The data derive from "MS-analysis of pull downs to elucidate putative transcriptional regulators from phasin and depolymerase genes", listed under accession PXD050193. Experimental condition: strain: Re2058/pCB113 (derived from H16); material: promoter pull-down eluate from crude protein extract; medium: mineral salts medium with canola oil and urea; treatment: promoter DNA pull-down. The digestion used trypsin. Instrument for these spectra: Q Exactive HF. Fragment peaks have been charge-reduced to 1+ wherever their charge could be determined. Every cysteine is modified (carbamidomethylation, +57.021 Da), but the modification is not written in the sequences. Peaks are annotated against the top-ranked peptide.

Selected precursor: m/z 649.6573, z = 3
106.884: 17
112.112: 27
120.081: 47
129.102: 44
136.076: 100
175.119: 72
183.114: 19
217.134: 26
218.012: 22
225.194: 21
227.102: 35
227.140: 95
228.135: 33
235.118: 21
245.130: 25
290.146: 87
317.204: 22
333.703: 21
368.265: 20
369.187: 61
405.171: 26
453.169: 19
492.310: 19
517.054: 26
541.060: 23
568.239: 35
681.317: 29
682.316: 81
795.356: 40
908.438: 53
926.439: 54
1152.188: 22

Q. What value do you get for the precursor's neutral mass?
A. 1945.950 Da [(m/z − 1.00728) × 3].

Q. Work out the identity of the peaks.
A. 120.081 immonium F, 136.076 immonium Y, 175.119 y1, 217.134 internal-PF-CO, 227.102 internal-EP, 228.135 internal-IN, 245.130 internal-PF, 290.146 y2, 369.187 b3, 405.171 y3, 568.239 y4, 681.317 y5, 682.316 b6, 795.356 y6, 908.438 y7, 926.439 b8

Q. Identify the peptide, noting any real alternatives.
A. RPDPSEPFIINLYDDR - high, 99%

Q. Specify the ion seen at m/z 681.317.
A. The annotation at m/z 681.317 is y5, which stands for the last 5 residues (LYDDR), charge 1+.